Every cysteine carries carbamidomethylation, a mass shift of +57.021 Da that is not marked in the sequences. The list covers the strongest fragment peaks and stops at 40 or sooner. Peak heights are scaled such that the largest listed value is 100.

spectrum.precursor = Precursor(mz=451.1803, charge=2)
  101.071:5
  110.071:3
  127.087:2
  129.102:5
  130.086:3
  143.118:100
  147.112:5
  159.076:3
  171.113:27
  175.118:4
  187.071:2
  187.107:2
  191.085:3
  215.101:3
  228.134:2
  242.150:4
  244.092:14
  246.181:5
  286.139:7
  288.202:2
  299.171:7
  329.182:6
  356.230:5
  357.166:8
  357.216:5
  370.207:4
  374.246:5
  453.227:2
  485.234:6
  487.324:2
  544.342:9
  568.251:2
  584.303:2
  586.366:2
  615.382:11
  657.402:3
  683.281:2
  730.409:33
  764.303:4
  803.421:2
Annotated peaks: 175.118: y1 +R; 453.227: y3 +MF; 568.251: y4 +D; 683.281: y5 +D; 191.085: a2
Proposed peptide: M(ox)ADDMFR
Confidence in the match: 90%
Calculated mass: 900.3470 Da | Explained intensity: 4% | From protein: N5-carboxyaminoimidazole ribonucleotide mutase (purE, Q1LR35) | Residues: 46-52 | Taxon: Cupriavidus metallidurans | Measured neutral mass: 900.346 Da | Stretches of unproven order: M1-A2, M5-F6

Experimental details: The sample material stems from Cupriavidus metallidurans CH34. Proteins were digested with trypsin. The mass spectrometer used was Orbitrap Exploris 480, with HCD as the fragmentation method.